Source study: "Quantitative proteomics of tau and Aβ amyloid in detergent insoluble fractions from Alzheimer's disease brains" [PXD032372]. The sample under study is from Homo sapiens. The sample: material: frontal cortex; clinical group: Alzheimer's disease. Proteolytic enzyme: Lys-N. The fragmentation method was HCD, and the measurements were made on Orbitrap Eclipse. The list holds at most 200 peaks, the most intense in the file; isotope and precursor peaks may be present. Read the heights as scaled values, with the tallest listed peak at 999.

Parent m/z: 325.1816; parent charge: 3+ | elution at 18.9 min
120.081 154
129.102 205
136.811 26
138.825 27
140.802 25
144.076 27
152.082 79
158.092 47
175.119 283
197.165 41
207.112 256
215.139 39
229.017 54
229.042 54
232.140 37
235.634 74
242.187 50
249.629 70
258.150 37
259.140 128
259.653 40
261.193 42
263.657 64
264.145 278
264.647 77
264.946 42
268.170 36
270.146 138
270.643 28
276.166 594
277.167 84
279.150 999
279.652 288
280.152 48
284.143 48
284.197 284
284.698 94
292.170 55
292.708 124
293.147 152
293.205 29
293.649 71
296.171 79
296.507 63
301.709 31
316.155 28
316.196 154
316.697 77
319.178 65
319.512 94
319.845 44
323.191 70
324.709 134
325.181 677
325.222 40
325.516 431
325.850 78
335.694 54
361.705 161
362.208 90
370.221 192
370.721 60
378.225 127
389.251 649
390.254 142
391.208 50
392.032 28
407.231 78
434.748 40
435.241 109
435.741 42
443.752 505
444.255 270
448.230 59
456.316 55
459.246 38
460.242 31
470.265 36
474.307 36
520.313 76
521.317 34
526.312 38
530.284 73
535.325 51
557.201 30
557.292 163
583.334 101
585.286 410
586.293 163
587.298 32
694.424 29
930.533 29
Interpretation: SFRGHITR - 99%
Formula: C42H68N16O11
Monoisotopic mass: 972.5253 Da
Precursor mass error: -2.4 ppm
Backbone bonds with an ion: 7 of 7
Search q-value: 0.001
Protein: Neuromodulin (GAP43, P17677)
Location: 41-48
Measured neutral mass: 972.523 Da
Residues whose order the peaks leave open: none
Labelled peaks: [(325.181, "p+++"), (389.251, "y3+"), (276.166, "y2+"), (443.752, "y7++"), (325.516, "p+++ 13C"), (585.286, "b5+"), (175.119, "y1+"), (444.255, "y7++ 13C"), (207.112, "a2+"), (370.221, "y6++"), (557.292, "a5+"), (586.293, "b5+ 13C"), (361.705, "y6-NH3++"), (120.081, "F immonium"), (293.147, "b5++"), (390.254, "y3+ 13C"), (259.140, "y2-NH3+"), (435.241, "y7-NH3++"), (583.334, "y5+"), (319.512, "p-NH3+++"), (362.208, "y6-NH3++ 13C"), (277.167, "y2+ 13C"), (296.171, "y7+++"), (325.850, "p+++ 13C2"), (293.649, "b5++ 13C"), (319.178, "p-H2O+++"), (263.657, "y4++"), (296.507, "y7+++ 13C"), (370.721, "y6++ 13C"), (448.230, "b4+"), (292.170, "y5++"), (391.208, "b3+"), (284.143, "b5-H2O++"), (158.092, "y1-NH3+"), (319.845, "p-NH3+++ 13C"), (435.741, "y7-NH3++ 13C"), (434.748, "y7-H2O++"), (215.139, "int IT"), (526.312, "y4+"), (587.298, "b5+ 13C2")]